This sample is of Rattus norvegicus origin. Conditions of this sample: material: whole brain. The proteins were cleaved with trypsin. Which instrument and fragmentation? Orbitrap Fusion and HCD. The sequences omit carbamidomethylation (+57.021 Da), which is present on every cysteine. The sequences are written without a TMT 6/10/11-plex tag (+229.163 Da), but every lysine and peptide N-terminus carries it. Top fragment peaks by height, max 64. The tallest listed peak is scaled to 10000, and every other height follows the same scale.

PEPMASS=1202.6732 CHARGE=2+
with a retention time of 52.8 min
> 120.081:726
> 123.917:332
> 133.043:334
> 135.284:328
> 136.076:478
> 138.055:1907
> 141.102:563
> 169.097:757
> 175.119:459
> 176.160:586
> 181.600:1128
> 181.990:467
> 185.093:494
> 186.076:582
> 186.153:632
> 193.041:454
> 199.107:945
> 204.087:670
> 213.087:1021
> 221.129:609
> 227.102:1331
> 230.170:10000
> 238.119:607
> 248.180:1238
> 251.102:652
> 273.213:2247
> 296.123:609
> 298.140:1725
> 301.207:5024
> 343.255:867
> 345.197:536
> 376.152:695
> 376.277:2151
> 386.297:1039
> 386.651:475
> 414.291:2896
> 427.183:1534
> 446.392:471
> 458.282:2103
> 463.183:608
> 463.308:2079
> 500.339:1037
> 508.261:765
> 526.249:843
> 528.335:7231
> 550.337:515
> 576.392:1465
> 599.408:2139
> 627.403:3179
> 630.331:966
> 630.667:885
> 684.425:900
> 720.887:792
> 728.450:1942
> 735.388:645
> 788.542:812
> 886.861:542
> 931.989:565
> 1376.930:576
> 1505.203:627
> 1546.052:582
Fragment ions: {"376.277": "y1", "463.308": "y2", "576.392": "y3", "788.542": "y5", "301.207": "b1", "414.291": "b2", "528.335": "b3", "627.403": "b4", "728.450": "b5", "273.213": "a1", "386.297": "a2", "500.339": "a3", "599.408": "a4", "298.140": "internal-PEA", "376.152": "internal-PDY", "427.183": "internal-PEAE", "463.183": "internal-PDYS", "526.249": "internal-PEAEV", "136.076": "Imm-Y", "230.170": "intact tag"}
Best match: ALNVTPDYSPEAEVLLSK
Est. probability: 0.99
Modified residues: only the fixed ones | Chemical formula: C103[13C]8H180N22[15N]2O34 | Calculated mass: 2403.3303 Da | Precursor mass error: +0.6 ppm | Share of listed intensity explained: 62% | Cleavages seen: 9 of 17 | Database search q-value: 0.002 | From protein: Tetratricopeptide repeat protein 5 (Ttc5, Q5BK48) | Measured neutral mass: 2403.332 Da